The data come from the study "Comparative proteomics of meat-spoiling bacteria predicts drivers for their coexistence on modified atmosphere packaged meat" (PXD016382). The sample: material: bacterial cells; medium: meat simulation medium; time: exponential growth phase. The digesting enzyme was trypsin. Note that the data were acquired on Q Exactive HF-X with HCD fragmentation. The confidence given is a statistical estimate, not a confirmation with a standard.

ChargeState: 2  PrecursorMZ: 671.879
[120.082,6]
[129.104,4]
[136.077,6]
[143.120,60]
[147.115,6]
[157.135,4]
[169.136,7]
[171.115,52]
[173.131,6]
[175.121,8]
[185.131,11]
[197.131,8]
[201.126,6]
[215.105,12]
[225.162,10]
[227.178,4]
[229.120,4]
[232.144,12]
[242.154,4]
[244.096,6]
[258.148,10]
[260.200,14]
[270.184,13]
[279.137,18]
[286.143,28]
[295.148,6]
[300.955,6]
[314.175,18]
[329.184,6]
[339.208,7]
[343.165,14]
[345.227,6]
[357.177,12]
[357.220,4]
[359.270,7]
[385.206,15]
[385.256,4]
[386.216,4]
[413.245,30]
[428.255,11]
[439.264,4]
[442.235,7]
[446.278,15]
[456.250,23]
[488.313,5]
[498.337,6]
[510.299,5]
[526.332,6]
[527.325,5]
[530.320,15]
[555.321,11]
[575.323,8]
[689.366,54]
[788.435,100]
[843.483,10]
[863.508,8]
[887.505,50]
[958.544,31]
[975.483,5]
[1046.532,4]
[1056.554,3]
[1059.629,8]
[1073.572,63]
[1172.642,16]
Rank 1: GIVDAVVNETLGR - 99%
Calculated monoisotopic mass: 1341.7252 Da
Share of listed intensity explained: 65%
Cleavages seen: 11 of 12
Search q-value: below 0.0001
Order not fixed by the main ion series: G1-I2
Fragment ions:
175.121	y(1)
232.144	y(2)
345.227	y(3)
446.278	y(4)
575.323	y(5)
689.366	y(6)
788.435	y(7)
887.505	y(8)
958.544	y(9)
1073.572	y(10)
1172.642	y(11)
171.115	b(2)
270.184	b(3)
456.250	b(5)
555.321	b(6)
1056.554	y(10)-NH3
143.120	a(2)
428.255	a(5)
527.325	a(6)
215.105	VD internal
244.096	NE internal
286.143	VDA internal
343.165	VNE internal
442.235	VVNE internal